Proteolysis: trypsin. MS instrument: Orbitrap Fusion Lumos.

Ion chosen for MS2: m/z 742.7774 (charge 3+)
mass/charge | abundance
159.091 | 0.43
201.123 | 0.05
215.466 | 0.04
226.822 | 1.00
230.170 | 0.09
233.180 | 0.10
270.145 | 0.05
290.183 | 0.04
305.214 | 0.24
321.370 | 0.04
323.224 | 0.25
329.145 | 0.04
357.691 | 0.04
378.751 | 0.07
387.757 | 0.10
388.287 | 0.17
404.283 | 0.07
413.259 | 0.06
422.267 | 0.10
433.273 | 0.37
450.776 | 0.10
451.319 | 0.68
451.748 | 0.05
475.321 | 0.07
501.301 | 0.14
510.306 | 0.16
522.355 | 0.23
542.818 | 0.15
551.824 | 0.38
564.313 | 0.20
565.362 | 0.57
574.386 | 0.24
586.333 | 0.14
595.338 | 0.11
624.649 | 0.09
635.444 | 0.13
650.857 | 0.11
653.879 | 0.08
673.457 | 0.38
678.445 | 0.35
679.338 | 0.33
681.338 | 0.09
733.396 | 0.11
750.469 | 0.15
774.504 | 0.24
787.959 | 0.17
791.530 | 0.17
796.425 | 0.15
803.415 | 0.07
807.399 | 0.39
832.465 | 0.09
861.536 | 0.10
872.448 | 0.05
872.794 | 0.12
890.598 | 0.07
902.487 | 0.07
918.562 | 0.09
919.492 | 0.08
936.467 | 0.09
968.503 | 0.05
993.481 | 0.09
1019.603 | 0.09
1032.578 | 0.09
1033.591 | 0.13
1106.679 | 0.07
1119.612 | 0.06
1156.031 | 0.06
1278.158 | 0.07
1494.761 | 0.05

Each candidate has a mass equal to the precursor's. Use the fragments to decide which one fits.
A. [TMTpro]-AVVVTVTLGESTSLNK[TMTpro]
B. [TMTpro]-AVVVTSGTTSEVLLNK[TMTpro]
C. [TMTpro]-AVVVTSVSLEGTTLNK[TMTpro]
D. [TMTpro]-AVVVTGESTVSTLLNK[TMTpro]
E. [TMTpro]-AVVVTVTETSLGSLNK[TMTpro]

The peptide is [TMTpro]-AVVVTSGTTSEVLLNK[TMTpro] (B).

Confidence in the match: 98%
Labelled peaks: tag ion at 305.214 | y4-NH3++ at 387.757 | y1 at 451.319 | b2 at 475.321 | y2 at 565.362 | b3 at 574.386 | b4 at 673.457 | y3 at 678.445 | b5 at 774.504 | y4 at 791.530 | b6 at 861.536 | y5 at 890.598 | b7 at 918.562 | b8 at 1019.603 | y7 at 1106.679